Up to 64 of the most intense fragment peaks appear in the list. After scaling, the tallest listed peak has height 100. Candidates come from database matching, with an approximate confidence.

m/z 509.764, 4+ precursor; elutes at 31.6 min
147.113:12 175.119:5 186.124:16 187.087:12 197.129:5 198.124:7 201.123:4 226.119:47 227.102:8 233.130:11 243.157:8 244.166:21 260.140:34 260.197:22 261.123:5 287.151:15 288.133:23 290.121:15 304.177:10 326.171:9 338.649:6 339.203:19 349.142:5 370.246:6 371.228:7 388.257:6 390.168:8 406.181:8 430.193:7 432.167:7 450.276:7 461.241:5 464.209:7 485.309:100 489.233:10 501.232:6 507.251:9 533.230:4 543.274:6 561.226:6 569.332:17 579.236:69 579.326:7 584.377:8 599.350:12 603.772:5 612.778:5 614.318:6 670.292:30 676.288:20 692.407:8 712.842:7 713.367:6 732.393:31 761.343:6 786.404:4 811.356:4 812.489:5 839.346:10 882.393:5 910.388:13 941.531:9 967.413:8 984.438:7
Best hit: FRC(cam)DPYAGKEDIVPQLK
Match confidence: 0.99
PTMs: carbamidomethylation on C3 | Cleavages seen: 15 of 16 | From protein: Myoferlin (Myof, Q69ZN7) | Residues whose order the peaks leave open: F1-R2
Matched peaks:
y1: 147.113
internal GK: 186.124
internal VP: 197.129
internal PQ-28: 198.124
internal PQ: 226.119
internal PY-28: 233.130
y4^2+: 243.157
y2: 260.197
internal PY: 261.123
b2-17: 287.151
b4^2+: 290.121
b2: 304.177
b5^2+: 338.649
internal PQL: 339.203
y3-18: 370.246
y3-17: 371.228
y3: 388.257
internal GKED: 430.193
internal RC(cam)D: 432.167
b3: 464.209
y4: 485.309
b4-18: 561.226
b4: 579.236
y5: 584.377
y11^2+: 599.350
b10-18^2+: 603.772
b10^2+: 612.778
b11^2+: 670.292
b5: 676.288
a6: 811.356
y7: 812.489
b6: 839.346
a7: 882.393
b7: 910.388
y8: 941.531
b8: 967.413

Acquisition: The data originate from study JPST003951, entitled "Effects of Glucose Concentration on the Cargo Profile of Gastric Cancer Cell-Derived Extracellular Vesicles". The sample originates from Mus musculus. Recorded for this sample: strain: GAN-KP gastric cancer cells; material: extracellular vesicles from conditioned medium. enzyme=trypsin. The data come from Q Exactive.